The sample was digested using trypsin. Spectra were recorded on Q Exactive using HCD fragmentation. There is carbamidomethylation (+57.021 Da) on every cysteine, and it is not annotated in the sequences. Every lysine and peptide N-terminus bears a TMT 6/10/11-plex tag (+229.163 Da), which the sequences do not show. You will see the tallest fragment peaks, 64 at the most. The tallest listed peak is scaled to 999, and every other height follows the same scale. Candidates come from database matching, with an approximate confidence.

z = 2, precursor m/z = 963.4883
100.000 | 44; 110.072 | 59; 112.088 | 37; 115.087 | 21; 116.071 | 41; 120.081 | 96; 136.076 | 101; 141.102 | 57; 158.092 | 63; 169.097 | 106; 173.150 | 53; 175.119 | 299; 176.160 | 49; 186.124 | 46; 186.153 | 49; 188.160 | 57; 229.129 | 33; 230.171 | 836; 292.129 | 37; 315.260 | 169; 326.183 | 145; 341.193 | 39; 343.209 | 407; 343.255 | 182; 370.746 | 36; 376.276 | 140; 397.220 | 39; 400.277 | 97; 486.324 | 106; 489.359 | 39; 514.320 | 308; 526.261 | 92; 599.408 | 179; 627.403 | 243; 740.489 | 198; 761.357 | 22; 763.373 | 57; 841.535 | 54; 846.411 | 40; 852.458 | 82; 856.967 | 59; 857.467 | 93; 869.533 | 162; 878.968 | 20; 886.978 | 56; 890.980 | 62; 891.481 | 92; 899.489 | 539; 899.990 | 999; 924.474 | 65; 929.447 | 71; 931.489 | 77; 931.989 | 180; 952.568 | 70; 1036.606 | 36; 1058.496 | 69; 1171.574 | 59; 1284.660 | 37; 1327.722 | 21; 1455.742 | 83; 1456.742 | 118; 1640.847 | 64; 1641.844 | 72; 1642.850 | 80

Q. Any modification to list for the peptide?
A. Yes, as follows: oxidation on M7 and oxidation on M8.

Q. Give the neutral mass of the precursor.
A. That works out to 1924.962 Da: (m/z − 1.00728) × 2.

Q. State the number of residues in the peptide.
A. Peptide length = 14 residues.

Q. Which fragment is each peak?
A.
175.119 → y1
343.209 → y3
763.373 → y6
343.255 → b1
400.277 → b2
514.320 → b3
627.403 → b4
740.489 → b5
869.533 → b6
158.092 → y1-NH3
229.129 → y2-NH3
326.183 → y3-NH3
846.411 → y7-CH4SO
952.568 → b7-CH4SO
315.260 → a1
486.324 → a3
599.408 → a4
841.535 → a6
931.489 → prec-CH4SO²⁺
112.088 → imm R-NH3
136.076 → imm Y
230.171 → tag ion

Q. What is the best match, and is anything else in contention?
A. LGNLLEM[+15.9949]M[+15.9949]YQEPAR
Confidence: 99%